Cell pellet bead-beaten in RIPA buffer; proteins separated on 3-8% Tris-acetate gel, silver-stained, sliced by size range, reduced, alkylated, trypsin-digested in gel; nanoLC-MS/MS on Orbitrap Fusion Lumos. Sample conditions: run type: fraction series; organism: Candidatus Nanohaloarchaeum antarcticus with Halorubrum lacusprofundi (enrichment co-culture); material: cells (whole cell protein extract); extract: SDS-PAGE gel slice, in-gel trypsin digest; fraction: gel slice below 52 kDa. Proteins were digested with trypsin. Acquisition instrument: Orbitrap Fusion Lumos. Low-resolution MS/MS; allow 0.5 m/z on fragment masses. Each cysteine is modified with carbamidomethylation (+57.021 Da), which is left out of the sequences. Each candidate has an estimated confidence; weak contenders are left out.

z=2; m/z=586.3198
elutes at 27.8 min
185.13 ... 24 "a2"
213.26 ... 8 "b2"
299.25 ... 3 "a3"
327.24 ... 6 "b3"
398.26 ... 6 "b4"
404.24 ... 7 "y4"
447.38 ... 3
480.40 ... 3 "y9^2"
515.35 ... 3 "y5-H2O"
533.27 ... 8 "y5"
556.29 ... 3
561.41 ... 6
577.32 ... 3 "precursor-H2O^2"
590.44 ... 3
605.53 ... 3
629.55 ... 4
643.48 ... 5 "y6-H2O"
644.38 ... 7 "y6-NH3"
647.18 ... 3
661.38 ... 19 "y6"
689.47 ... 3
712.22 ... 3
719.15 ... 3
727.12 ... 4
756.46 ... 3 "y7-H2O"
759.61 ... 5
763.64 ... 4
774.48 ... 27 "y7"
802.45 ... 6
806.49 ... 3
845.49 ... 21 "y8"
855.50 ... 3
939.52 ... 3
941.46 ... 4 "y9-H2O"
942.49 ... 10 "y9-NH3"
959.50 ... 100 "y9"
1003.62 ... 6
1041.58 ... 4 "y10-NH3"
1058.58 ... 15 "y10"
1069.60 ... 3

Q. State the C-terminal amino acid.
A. Lysine, i.e. K.

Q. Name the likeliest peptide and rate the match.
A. IVNALQEAEGK (confidence 99%)